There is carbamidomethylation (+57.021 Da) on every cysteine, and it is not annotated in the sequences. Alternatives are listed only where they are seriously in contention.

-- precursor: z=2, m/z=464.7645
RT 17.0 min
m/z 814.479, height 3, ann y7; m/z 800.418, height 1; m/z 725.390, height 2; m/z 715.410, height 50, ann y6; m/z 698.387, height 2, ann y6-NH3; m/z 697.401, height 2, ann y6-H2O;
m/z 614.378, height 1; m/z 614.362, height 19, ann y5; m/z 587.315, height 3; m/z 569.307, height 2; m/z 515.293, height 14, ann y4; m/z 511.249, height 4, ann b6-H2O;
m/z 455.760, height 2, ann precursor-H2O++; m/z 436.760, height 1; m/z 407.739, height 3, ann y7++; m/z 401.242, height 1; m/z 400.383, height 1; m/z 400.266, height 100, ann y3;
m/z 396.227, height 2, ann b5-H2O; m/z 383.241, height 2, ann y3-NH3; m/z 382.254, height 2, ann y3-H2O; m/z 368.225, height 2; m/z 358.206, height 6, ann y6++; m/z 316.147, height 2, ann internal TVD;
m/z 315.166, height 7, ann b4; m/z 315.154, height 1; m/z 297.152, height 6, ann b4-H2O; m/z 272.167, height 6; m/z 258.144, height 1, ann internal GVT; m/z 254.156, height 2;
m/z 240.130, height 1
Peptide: GGVTVDPRK
Estimated probability: 99%
Formula: C39H69N13O13; Cleavages seen: 5 of 8; From protein: Glutamate dehydrogenase (NEF87_004432, A0ABY6HZ48); Location: 107-115; Residues the ladder does not order: P7-K9

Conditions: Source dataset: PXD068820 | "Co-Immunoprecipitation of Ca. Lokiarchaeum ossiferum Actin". The sample comes from Candidatus Lokiarchaeum ossiferum. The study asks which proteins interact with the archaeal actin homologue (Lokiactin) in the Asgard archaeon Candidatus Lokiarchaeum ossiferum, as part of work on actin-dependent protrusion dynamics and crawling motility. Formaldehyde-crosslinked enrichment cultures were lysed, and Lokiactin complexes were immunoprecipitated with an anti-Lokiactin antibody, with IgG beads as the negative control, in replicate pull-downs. Sample details: material: formaldehyde-crosslinked cell lysate; treatment: anti-Lokiactin antibody pull-down; extract: immunoprecipitation, on-bead digest. Peptides were produced with trypsin as the protease. The mass spectrometer was timsTOF HT.